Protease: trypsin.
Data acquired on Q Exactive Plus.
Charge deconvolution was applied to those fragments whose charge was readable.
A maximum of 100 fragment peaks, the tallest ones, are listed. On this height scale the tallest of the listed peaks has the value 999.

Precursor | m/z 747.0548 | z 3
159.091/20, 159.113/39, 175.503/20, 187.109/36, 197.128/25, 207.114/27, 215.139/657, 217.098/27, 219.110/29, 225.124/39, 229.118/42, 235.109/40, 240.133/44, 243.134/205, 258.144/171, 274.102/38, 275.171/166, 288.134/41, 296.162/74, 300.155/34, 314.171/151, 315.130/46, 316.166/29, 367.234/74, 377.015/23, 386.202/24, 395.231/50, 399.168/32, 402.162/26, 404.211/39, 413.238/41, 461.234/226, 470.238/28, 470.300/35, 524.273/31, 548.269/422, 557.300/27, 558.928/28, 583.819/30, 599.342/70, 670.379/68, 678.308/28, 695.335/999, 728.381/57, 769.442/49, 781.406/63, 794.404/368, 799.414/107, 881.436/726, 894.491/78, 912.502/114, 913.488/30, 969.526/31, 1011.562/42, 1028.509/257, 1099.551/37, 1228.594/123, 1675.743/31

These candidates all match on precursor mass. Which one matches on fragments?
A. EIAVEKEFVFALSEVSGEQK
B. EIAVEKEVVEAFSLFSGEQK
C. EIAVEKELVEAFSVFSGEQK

Answer: C
Tally of matched b and y ions: 10 for A, 10 for B and 17 for C.

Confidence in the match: 0.99
Peak labels: 159.113 -> int SV-28, 187.109 -> int SV, 207.114 -> int FS-28, 215.139 -> a2, 217.098 -> int FS-18, 225.124 -> b2-18, 229.118 -> int VE, 235.109 -> int FS, 243.134 -> b2, 258.144 -> y2-17, 274.102 -> int SGE, 275.171 -> y2, 296.162 -> b3-18, 300.155 -> int AVE, 314.171 -> b3, 315.130 -> int GEQ, 386.202 -> y3-18, 395.231 -> b4-18, 402.162 -> int SGEQ, 404.211 -> y3, 413.238 -> b4, 461.234 -> y4, 470.300 -> int KELV, 524.273 -> b5-18, 548.269 -> y5, 670.379 -> b6, 678.308 -> y6-17, 695.335 -> y6, 781.406 -> b7-18, 794.404 -> y7, 799.414 -> b7, 881.436 -> y8, 894.491 -> b8-18, 912.502 -> b8, 1011.562 -> b9, 1028.509 -> y9, 1099.551 -> y10, 1228.594 -> y11